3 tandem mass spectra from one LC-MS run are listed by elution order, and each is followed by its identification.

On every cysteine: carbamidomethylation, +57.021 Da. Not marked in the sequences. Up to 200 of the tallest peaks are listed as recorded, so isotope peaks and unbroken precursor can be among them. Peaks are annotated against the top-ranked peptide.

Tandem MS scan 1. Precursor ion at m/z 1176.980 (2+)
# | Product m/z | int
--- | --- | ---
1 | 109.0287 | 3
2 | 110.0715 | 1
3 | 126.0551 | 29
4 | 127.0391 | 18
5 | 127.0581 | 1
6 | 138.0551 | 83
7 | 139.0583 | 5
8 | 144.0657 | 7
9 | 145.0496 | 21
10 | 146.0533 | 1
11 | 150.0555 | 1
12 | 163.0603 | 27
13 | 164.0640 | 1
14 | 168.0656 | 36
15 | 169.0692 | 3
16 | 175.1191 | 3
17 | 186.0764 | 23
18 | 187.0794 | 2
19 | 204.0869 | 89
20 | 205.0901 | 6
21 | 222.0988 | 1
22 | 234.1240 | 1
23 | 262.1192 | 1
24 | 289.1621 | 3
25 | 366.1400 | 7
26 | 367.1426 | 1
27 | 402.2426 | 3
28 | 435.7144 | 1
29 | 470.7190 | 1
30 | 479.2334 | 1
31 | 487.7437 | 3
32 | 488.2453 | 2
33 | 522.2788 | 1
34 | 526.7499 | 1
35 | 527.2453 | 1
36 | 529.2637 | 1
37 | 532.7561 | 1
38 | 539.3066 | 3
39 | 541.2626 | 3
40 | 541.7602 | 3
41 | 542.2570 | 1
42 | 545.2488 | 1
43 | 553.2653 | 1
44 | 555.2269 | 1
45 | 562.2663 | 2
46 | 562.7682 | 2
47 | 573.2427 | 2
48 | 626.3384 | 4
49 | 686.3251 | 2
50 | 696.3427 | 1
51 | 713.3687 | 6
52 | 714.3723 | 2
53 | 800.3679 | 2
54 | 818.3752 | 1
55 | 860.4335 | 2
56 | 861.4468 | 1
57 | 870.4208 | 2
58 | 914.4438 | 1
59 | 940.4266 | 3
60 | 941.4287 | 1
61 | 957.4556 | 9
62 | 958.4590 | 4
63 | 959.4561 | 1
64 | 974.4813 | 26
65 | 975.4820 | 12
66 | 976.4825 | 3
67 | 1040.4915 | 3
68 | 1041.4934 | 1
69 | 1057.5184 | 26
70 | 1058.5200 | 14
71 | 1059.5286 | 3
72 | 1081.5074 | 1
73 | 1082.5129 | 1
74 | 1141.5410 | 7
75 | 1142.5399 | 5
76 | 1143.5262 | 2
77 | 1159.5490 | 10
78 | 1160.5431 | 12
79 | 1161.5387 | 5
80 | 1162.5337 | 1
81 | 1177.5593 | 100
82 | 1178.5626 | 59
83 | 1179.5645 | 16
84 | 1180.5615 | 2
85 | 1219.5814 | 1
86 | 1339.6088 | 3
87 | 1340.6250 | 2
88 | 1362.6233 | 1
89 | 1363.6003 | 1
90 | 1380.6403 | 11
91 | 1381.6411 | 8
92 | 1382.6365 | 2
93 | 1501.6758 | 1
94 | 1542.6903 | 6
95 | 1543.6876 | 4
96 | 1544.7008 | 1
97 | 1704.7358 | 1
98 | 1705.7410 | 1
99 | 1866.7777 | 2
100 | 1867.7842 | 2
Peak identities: 110.07 = imm. H; 138.06 = HexNAc fragment; 139.06 = HexNAc fragment isotope; 144.07 = HexNAc fragment; 168.07 = HexNAc-2H2O; 169.07 = HexNAc-2H2O isotope; 175.12 = y1; 186.08 = HexNAc-H2O; 187.08 = HexNAc-H2O isotope; 204.09 = HexNAc; 205.09 = HexNAc isotope; 234.12 = a2; 262.12 = b2; 289.16 = y2; 366.14 = HexHexNAc; 367.14 = HexHexNAc isotope; 402.24 = y3; 487.74 = Y0++; 488.25 = Y0++ isotope; 522.28 = y4-NH3; 539.31 = y4; 545.25 = a5; 573.24 = b5; 626.34 = y5; 686.33 = b6; 696.34 = y6-NH3; 713.37 = y6; 714.37 = y6 isotope; 800.37 = b7; 860.43 = y7; 974.48 = Y0; 975.48 = Y0 isotope; 976.48 = Y0 2nd isotope; 1380.64 = Y2; 1381.64 = Y2 isotope; 1382.64 = Y2 2nd isotope; 1542.69 = Y3; 1543.69 = Y3 isotope; 1544.70 = Y3 2nd isotope; 1704.74 = Y4; 1705.74 = Y4 isotope
Top candidate: N[Glycan:HexNAc2Hex6]FSSHINR 90%
Molecular formula: C93H149N17O53

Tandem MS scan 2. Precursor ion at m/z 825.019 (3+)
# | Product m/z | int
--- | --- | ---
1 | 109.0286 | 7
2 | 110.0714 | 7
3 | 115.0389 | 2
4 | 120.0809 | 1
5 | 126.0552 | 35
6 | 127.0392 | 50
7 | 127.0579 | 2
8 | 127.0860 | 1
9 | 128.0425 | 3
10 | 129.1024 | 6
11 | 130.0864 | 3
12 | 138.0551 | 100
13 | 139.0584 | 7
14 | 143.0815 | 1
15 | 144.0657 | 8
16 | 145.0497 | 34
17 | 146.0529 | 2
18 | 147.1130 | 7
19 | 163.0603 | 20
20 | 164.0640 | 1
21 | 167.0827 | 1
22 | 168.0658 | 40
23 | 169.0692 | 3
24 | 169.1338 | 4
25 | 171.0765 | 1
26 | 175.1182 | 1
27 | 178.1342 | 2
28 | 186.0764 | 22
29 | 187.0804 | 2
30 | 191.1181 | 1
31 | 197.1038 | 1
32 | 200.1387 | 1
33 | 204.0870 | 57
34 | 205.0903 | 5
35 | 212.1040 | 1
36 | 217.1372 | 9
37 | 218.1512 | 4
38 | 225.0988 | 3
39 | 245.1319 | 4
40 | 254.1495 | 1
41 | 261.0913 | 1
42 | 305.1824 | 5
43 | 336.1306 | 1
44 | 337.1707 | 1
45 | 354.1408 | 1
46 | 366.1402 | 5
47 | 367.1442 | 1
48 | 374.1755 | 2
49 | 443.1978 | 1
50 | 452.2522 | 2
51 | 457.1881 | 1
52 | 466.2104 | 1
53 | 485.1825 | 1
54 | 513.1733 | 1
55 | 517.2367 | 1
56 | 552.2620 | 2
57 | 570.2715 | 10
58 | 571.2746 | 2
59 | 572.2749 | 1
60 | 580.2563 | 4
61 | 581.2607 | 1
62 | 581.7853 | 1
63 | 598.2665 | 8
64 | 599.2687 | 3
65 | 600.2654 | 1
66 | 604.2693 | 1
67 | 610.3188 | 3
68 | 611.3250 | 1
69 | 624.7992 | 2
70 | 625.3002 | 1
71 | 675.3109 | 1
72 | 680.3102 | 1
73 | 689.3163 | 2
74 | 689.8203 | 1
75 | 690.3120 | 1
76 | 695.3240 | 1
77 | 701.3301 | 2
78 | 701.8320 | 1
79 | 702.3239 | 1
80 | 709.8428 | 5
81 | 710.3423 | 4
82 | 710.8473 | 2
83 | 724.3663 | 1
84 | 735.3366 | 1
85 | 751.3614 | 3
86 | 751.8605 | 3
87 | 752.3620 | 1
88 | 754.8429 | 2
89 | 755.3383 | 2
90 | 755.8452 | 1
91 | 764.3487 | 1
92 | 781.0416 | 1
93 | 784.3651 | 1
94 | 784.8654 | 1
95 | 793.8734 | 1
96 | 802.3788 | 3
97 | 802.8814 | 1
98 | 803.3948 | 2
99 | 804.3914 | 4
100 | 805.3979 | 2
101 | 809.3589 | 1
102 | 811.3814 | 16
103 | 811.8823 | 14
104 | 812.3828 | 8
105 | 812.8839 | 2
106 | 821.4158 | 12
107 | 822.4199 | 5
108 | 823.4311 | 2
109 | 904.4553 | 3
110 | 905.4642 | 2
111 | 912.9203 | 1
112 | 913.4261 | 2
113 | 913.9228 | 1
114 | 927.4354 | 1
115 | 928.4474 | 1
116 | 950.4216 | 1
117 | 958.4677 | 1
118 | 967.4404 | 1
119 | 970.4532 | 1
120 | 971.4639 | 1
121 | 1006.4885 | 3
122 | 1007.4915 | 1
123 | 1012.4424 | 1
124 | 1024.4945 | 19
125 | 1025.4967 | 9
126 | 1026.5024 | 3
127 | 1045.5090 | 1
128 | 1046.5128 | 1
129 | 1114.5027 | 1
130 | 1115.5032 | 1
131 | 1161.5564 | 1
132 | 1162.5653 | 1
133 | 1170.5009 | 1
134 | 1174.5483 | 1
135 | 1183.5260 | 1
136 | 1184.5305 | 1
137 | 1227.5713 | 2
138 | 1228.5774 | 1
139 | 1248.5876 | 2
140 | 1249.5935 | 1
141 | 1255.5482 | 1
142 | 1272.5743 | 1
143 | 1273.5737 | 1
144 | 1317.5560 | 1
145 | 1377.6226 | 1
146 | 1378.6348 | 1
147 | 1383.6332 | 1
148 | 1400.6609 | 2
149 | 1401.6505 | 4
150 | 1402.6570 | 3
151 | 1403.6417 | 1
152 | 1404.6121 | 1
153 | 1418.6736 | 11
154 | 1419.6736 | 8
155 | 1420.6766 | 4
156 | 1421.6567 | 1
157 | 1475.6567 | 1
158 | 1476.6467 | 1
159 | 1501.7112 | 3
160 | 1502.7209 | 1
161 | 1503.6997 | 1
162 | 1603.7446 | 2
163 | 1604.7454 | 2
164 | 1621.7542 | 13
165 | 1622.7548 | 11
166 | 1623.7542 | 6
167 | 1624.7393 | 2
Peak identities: 110.07 = imm. H; 120.08 = imm. F; 129.10 = y1-H2O; 130.09 = y1-NH3; 138.06 = HexNAc fragment; 139.06 = HexNAc fragment isotope; 144.07 = HexNAc fragment; 147.11 = y1; 168.07 = HexNAc-2H2O; 169.07 = HexNAc-2H2O isotope; 186.08 = HexNAc-H2O; 187.08 = HexNAc-H2O isotope; 197.10 = internal-SH-CO; 200.14 = y2-H2O; 204.09 = HexNAc; 205.09 = HexNAc isotope; 212.10 = internal-PN; 217.14 = a2; 218.15 = y2; 225.10 = internal-SH; 245.13 = b2; 261.09 = internal-ME; 305.18 = y3; 336.13 = internal-ESH-H2O; 354.14 = internal-ESH; 366.14 = HexHexNAc; 367.14 = HexHexNAc isotope; 374.18 = b3; 452.25 = y4; 485.18 = internal-MESH; 570.27 = a5; 571.27 = a5 isotope; 572.27 = a5 2nd isotope; 580.26 = b5-H2O; 581.26 = b5-H2O isotope; 598.27 = b5; 599.27 = b5 isotope; 610.32 = y6; 611.33 = y6 isotope; 695.32 = b6; 709.84 = Y0++; 710.34 = Y0++ isotope; 710.85 = Y0++ 2nd isotope; 724.37 = y7; 804.39 = y8-NH3; 805.40 = y8-NH3 isotope; 809.36 = b7; 811.38 = Y1++; 811.88 = Y1++ isotope; 812.38 = Y1++ 2nd isotope; 812.88 = Y1++ 3rd isotope; 821.42 = y8; 822.42 = y8 isotope; 912.92 = Y2++; 913.43 = Y2++ isotope; 913.92 = Y2++ 2nd isotope; 1045.51 = y10; 1046.51 = y10 isotope; 1272.57 = b12; 1273.57 = b12 isotope; 1418.67 = Y0; 1419.67 = Y0 isotope; 1420.68 = Y0 2nd isotope; 1621.75 = Y1; 1622.75 = Y1 isotope; 1623.75 = Y1 2nd isotope
Top candidate: IMESHPN[Glycan:HexNAc2Hex4]GTFSAK 90%
Molecular formula: C101H161N19O50S

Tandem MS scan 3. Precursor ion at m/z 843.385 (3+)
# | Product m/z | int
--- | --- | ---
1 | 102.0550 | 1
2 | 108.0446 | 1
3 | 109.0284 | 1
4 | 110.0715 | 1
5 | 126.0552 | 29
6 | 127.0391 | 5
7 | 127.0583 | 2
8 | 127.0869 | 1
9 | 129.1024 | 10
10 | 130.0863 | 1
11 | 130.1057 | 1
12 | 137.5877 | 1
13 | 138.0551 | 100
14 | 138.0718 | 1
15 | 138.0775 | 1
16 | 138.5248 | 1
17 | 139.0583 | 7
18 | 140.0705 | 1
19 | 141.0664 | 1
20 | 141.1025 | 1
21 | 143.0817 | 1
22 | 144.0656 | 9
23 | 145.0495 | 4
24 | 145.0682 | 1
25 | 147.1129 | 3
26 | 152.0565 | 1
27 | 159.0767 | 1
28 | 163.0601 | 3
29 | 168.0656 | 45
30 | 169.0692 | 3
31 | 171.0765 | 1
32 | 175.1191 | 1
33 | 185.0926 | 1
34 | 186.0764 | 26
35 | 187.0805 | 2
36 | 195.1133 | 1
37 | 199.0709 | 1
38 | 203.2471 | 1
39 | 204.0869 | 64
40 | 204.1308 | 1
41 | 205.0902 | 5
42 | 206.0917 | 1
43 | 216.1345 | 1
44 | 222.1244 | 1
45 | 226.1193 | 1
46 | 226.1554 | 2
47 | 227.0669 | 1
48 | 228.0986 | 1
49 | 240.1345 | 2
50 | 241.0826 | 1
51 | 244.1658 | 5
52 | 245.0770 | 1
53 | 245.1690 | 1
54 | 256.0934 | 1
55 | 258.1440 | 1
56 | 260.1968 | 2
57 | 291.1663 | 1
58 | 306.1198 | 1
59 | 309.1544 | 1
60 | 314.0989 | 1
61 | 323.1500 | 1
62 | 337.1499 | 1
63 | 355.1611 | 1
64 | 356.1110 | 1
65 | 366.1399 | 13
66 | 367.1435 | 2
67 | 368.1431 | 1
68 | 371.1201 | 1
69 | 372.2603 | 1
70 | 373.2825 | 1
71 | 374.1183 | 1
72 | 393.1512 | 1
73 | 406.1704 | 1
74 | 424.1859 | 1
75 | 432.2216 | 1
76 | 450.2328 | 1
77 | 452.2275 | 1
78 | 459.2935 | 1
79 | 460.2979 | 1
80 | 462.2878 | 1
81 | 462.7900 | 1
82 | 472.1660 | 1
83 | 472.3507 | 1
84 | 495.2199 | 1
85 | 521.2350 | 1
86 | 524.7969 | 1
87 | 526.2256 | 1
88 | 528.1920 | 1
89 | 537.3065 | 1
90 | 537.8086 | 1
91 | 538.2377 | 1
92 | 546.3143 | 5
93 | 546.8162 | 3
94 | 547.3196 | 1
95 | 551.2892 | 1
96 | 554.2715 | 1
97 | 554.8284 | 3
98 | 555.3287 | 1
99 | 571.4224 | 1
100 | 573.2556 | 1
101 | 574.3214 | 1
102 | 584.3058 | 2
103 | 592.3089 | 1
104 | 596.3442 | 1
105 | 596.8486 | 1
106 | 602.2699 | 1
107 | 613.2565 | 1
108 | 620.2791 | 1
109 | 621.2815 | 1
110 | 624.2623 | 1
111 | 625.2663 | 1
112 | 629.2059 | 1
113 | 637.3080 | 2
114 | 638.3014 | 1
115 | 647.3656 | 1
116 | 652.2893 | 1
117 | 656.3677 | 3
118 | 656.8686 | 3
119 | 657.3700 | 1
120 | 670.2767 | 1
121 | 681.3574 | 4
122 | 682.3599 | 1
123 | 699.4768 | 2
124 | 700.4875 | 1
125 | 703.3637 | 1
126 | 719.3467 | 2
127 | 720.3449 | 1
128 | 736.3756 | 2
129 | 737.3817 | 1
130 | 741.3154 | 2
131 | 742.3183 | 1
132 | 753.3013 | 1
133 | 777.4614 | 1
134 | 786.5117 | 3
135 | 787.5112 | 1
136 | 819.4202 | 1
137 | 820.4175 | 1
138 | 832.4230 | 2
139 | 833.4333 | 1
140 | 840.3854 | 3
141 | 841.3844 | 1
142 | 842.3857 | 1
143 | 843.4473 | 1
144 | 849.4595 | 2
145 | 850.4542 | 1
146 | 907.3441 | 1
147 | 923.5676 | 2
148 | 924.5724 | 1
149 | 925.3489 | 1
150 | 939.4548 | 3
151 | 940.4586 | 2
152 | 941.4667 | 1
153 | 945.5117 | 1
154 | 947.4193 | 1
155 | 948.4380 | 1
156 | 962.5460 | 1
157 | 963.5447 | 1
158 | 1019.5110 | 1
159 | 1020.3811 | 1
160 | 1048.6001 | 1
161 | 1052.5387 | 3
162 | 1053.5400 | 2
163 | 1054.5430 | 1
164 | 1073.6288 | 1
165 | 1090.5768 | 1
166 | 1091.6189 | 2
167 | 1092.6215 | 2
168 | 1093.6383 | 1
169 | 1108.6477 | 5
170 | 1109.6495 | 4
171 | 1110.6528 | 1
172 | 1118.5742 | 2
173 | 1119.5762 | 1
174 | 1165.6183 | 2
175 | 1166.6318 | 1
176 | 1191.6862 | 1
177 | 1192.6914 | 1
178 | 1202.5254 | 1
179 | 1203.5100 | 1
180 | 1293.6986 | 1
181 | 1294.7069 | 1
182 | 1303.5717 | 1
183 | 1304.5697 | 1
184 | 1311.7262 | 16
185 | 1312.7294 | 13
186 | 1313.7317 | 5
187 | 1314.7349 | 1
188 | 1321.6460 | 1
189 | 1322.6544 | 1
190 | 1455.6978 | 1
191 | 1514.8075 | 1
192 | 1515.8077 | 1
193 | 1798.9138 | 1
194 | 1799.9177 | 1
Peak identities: 129.10 = y1-H2O; 130.09 = y1-NH3; 130.11 = y1-H2O isotope; 138.06 = HexNAc fragment; 144.07 = HexNAc fragment; 145.07 = HexNAc fragment isotope; 147.11 = y1; 168.07 = HexNAc-2H2O; 169.07 = HexNAc-2H2O isotope; 186.08 = HexNAc-H2O; 187.08 = HexNAc-H2O isotope; 204.09 = HexNAc; 205.09 = HexNAc isotope; 206.09 = HexNAc 2nd isotope; 260.20 = y2; 306.12 = b3-NH3; 366.14 = HexHexNAc; 367.14 = HexHexNAc isotope; 368.14 = HexHexNAc 2nd isotope; 373.28 = y3; 462.29 = y9++; 462.79 = y9++ isotope; 538.24 = b6; 554.83 = Y0++; 555.33 = Y0++ isotope; 620.28 = b7-NH3; 621.28 = b7-NH3 isotope; 637.31 = b7; 656.37 = Y1++; 656.87 = Y1++ isotope; 657.37 = Y1++ 2nd isotope; 699.48 = y7; 719.35 = b8-NH3; 720.34 = b8-NH3 isotope; 736.38 = b8; 737.38 = b8 isotope; 786.51 = y8; 787.51 = y8 isotope; 849.46 = b9; 923.57 = y9; 924.57 = y9 isotope; 962.55 = b10; 963.54 = b10 isotope; 1108.65 = Y0; 1109.65 = Y0 isotope; 1110.65 = Y0 2nd isotope; 1311.73 = Y1; 1312.73 = Y1 isotope; 1313.73 = Y1 2nd isotope; 1314.73 = Y1 3rd isotope
Top candidate: AN[Glycan:HexNAc3Hex5]HSGAVVLLK 90%
Molecular formula: C103H174N18O54

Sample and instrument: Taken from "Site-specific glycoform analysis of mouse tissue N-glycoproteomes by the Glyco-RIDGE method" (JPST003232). Taxonomy: Mus musculus. The study maps site-specific N-glycoforms across six mouse tissues (kidney, liver, pancreas, spleen, stomach, testis) to compare glycan heterogeneity between tissues. It uses an MS1-based glycopeptide detection method (Glyco-RIDGE). Glycopeptides were desialylated and some were fractionated on reversed-phase (ODS) before LC-MS. Tissue proteins digested, glycopeptides enriched and desialylated (sialidase), optionally fractionated on ODS; analysed on monolithic column nanoLC with LTQ Orbitrap Velos, data-dependent HCD. Experimental condition: material: spleen. The proteins underwent trypsin digestion. Instrument | LTQ Orbitrap Velos.